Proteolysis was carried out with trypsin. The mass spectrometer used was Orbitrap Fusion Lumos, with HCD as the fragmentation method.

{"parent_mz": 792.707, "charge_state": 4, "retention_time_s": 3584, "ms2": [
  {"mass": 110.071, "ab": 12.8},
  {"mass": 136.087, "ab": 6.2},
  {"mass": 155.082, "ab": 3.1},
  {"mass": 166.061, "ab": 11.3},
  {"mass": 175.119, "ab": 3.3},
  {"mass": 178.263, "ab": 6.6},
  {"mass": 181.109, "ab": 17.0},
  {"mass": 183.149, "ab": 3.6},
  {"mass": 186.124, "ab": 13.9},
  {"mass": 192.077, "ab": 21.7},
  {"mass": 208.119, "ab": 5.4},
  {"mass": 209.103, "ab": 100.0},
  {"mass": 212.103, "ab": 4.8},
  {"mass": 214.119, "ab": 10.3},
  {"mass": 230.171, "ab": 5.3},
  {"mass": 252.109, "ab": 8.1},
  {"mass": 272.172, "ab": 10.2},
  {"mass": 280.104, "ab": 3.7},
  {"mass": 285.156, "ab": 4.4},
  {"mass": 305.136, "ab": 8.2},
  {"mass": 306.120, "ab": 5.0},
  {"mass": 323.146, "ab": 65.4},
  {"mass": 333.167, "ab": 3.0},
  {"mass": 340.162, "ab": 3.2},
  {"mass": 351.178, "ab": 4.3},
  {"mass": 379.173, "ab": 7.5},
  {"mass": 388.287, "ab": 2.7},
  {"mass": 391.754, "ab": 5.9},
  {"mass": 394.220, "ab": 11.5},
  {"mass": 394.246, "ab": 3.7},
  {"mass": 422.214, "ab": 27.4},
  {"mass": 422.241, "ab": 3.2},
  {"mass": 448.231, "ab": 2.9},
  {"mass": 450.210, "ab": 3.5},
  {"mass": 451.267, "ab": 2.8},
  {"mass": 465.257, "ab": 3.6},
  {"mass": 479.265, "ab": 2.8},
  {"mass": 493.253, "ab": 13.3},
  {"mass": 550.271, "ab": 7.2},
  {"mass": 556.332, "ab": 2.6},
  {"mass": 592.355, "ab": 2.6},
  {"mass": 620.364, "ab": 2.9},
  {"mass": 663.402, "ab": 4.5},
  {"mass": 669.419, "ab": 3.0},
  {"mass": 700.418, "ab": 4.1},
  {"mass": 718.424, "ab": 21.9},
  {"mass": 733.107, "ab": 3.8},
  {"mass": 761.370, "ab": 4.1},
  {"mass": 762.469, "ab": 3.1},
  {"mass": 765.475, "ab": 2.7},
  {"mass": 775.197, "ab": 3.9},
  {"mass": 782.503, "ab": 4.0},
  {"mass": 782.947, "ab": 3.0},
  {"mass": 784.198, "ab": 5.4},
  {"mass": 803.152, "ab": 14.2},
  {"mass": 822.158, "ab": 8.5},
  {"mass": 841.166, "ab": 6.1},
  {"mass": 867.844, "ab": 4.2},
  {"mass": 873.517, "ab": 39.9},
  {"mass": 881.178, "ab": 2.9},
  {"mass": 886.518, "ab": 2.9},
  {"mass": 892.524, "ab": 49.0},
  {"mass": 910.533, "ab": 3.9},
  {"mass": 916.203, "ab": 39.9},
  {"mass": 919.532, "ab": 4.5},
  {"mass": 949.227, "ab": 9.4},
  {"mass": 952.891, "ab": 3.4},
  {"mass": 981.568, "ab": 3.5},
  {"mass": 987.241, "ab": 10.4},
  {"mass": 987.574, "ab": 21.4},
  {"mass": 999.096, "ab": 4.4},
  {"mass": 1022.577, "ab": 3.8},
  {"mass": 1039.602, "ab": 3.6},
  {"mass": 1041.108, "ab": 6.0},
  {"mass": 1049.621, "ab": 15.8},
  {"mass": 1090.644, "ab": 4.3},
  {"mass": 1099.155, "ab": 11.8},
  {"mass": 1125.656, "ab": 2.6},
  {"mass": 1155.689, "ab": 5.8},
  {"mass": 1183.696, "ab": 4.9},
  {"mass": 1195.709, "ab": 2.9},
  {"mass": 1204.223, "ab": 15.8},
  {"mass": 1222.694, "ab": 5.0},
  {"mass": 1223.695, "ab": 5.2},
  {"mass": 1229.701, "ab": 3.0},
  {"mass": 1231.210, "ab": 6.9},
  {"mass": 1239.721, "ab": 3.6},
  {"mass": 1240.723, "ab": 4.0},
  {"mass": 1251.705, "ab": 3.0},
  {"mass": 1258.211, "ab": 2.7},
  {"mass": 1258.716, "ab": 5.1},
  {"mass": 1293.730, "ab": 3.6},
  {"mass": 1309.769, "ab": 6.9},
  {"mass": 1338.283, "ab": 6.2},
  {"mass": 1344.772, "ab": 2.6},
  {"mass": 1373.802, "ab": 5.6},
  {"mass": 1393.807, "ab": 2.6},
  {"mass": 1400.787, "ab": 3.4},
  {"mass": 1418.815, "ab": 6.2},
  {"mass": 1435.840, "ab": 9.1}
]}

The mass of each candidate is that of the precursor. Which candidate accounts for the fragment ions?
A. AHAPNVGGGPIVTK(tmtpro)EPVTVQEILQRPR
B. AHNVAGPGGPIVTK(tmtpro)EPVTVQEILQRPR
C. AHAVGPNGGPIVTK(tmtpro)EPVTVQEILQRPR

Answer: B
b and y ions that find a matching peak: 24 for A, 35 for B and 24 for C.

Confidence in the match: 99%
Peak annotations: {"175.119": "y(1)", "272.172": "y(2)", "556.332": "y(4)", "669.419": "y(5)", "782.503": "y(6)", "391.754": "y(6)++", "1039.602": "y(8)", "1239.721": "y(10)", "620.364": "y(10)++", "1435.840": "y(12)", "718.424": "y(12)++", "782.947": "y(13)++", "999.096": "y(14)++", "1049.621": "y(15)++", "1099.155": "y(16)++", "733.107": "y(16)+++", "1155.689": "y(17)++", "1204.223": "y(18)++", "803.152": "y(18)+++", "822.158": "y(19)+++", "841.166": "y(20)+++", "1309.769": "y(21)++", "873.517": "y(21)+++", "1338.283": "y(22)++", "892.524": "y(22)+++", "1373.802": "y(23)++", "916.203": "y(23)+++", "949.227": "y(24)+++", "987.241": "y(25)+++", "209.103": "b(2)", "323.146": "b(3)", "422.214": "b(4)", "493.253": "b(5)", "550.271": "b(6)", "761.370": "b(9)", "765.475": "y(6)-NH3", "1022.577": "y(8)-NH3", "1222.694": "y(10)-NH3", "1418.815": "y(12)-NH3", "1041.108": "y(15)-NH3++", "1090.644": "y(16)-NH3++", "1195.709": "y(18)-NH3++", "305.136": "b(3)-H2O", "306.120": "b(3)-NH3", "181.109": "a(2)", "394.220": "a(4)", "465.257": "a(5)", "155.082": "internal GP", "186.124": "internal NV-CO", "212.103": "internal GPG", "214.119": "internal NV", "252.109": "internal HN", "285.156": "internal NVA", "351.178": "internal HNV", "422.241": "internal PGGPI", "663.402": "internal TK(tmtpro)E", "762.469": "internal VTK(tmtpro)E", "110.071": "imm H", "987.574": "y(25)+++ isotope", "1223.695": "y(10)-NH3 isotope", "1240.723": "y(10) isotope"}